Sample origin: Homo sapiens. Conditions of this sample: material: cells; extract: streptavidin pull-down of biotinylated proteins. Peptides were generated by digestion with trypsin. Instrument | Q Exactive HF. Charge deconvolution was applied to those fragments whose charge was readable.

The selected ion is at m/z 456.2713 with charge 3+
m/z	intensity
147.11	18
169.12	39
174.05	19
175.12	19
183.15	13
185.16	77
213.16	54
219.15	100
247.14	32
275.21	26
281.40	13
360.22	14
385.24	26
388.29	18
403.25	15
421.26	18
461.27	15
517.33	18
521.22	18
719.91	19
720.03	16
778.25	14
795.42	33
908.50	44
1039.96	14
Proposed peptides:
1) FVLVLYDEIKK (about even)
2) FVLVLYDELKK (about even)
I/L variants: identical fragment masses.
Precursor neutral mass: 1365.792 Da
Assigned peaks (first sequence): 147.11 y1 | 275.21 y2 | 388.29 y3 | 517.33 y4 | 795.42 y6 | 908.50 y7 | 247.14 b2 | 360.22 b3 | 219.15 a2 | 185.16 internal-VL-CO | 213.16 internal-VL | 521.22 internal-LYDE